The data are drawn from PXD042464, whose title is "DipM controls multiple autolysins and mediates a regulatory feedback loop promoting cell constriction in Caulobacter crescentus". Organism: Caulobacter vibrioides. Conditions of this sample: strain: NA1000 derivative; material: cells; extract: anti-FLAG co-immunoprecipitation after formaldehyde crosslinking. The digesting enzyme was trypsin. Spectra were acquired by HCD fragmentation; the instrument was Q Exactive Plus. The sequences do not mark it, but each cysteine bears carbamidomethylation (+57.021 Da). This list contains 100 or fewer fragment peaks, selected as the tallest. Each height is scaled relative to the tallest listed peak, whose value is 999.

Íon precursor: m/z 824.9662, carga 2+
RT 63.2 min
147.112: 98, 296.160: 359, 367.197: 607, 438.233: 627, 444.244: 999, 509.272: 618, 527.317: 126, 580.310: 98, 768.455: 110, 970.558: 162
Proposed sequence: [Gln->pyro-Glu]-QLAAAAAVADKLVPAEK
Confidence: almost certain, 99%
Runners-up: none
Modified residues: cyclisation to pyroglutamate on the N-terminus
Chemical formula: C74H125N19O23
Calculated monoisotopic mass: 1647.9196 Da
Intensity explained: 94%
Backbone bonds with an ion: 8 of 16
Protein: DEAD-box ATP-dependent RNA helicase RhpA (CCNA_00878, A0A0H3C5T6)
Protein positions: 378-394
Organism: Caulobacter vibrioides
Order not shown by the fragments: Q1-A3, A9-V13, P14-E16
Assigned peaks: {"y1+": 147.112, "y4+": 444.244, "y9+": 970.558, "b3+": 296.160, "b4+": 367.197, "b5+": 438.233, "b6+": 509.272, "b7+": 580.310}